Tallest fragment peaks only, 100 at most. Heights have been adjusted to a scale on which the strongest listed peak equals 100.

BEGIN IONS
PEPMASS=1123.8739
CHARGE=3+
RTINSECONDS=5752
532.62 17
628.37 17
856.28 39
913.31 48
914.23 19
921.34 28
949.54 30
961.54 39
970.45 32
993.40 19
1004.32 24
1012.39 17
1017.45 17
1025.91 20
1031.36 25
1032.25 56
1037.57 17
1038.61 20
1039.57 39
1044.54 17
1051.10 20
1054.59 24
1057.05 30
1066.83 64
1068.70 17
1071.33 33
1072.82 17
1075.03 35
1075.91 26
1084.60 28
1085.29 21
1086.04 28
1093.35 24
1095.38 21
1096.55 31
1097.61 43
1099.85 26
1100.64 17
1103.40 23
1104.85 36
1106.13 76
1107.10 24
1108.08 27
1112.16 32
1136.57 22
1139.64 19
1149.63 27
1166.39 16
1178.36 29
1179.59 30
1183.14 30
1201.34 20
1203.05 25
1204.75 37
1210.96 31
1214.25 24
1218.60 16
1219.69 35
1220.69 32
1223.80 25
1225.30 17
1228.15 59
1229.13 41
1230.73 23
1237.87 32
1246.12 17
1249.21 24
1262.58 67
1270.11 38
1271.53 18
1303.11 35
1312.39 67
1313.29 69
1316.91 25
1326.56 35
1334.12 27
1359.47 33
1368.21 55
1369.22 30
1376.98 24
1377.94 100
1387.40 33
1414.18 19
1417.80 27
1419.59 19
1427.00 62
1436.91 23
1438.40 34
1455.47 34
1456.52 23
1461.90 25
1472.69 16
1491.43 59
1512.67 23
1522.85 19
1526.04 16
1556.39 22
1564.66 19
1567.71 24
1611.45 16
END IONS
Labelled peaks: 993.40 [y9], 921.34 [y16 2+], 970.45 [y17 2+], 1084.60 [y19 2+], 1262.58 [y22 2+], 1491.43 [y26 2+], 1103.40 [b18 2+], 1512.67 [b13-NH3], 961.54 [b8 or y17-H2O 2+], 1427.00 [y25 2+ or b24 2+]
What it could be:
1. EMQEVETNLQEVVFDYLHATAYQNTALGR - tentative

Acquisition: Digestion of the proteins employed trypsin. MS2 fragmentation method: CID. Fragments were measured at unit resolution, so match them within 0.5 m/z.